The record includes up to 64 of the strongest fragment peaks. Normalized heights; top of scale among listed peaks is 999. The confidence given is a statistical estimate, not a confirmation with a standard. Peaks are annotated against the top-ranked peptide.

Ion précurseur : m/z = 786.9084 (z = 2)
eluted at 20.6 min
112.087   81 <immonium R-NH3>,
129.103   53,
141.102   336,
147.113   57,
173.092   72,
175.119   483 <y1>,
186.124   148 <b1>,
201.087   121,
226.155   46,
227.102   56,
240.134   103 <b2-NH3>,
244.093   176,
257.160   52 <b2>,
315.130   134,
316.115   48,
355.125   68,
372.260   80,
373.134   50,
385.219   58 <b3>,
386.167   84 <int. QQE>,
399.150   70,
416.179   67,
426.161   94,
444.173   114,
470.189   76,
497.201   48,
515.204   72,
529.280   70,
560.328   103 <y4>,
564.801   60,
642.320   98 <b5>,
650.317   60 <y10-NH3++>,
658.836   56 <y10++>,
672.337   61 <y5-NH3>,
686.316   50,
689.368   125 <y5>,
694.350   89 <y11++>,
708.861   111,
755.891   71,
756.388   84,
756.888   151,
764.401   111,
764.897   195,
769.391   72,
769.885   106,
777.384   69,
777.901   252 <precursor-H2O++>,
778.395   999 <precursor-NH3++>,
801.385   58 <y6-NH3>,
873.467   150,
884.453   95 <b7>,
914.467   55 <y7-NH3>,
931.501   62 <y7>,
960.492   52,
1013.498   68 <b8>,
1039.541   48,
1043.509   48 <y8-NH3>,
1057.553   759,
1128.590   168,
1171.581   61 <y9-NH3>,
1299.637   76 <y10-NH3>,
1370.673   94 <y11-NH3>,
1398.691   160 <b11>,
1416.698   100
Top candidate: [Carbamidomethyl]-KAQQELEEQTRR (confidence 70%) or K[Carbamidomethyl]AQQELEEQTRR (confidence 20%)
Measured neutral mass: 1571.802 Da

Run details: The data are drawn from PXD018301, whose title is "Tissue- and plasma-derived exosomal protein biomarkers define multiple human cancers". The study's record names Homo sapiens and Mus musculus. Exosomes from conditioned media were isolated by sequential centrifugation and 100,000 xg ultracentrifugation; proteins were reduced, alkylated, and digested with LysC/trypsin, desalted on C18, and analysed by nano-LC-MS/MS on Q Exactive instruments. The proteins were cleaved with trypsin. Frag. method: HCD.